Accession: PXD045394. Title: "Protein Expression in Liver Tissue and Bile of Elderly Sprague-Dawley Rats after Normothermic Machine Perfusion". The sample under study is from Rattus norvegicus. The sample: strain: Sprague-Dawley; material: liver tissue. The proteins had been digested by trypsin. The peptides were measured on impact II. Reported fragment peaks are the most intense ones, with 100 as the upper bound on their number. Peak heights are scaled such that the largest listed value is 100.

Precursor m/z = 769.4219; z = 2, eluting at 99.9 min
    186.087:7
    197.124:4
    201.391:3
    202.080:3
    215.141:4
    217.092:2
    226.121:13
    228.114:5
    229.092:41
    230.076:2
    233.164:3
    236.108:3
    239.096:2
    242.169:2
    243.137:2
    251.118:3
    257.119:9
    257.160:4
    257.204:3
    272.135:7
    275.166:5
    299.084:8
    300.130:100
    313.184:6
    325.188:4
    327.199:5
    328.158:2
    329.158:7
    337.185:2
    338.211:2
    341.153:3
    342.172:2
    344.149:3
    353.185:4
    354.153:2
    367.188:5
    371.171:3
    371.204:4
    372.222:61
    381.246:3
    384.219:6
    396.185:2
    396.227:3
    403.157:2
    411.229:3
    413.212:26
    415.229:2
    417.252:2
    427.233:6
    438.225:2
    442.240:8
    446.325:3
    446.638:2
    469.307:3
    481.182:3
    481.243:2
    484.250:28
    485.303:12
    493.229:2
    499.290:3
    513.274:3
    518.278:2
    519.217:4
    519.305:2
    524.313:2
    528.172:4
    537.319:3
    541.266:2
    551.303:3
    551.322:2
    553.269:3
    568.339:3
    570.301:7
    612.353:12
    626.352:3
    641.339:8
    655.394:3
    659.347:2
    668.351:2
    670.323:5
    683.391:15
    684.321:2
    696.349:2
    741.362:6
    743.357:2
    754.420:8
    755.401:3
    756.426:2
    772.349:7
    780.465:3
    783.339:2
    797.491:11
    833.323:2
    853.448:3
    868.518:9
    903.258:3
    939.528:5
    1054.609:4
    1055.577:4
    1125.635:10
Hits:
#1 [Carbamyl]-ANAIAWALAQIPQK	90%
Mods: carbamylation on the N-terminus
Formula: C70H112N20O19
Monoisotopic mass: 1536.8413 Da
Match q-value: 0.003
Neutral mass: 1536.829 Da
Stretches of unproven order: A1-N2, L8-Q10, Q13-K14
Ions assigned: {"y_2 +QK": 275.166, "y_3 +P": 372.222, "y_4 +I": 485.303, "y_7 +LAQ": 797.491, "y_8 +A": 868.518, "y_9 +W": 1054.609, "y_10 +A": 1125.635, "y_12(2+) +AI": 655.394, "b_2 +[Carbamyl]-AN": 229.092, "b_3 +A": 300.130, "b_4 +I": 413.212, "b_5 +A": 484.250, "b_6 +W": 670.323, "b_7 +A": 741.362, "y_2-H2O": 257.160, "y_7-NH3": 780.465, "b_4-NH3": 396.185, "a_3": 272.135, "internal-NA": 186.087, "internal-LAQ": 313.184, "internal-AWA": 329.158, "internal-IAW": 371.204, "internal-ALAQ": 384.219, "internal-AIAW": 442.240}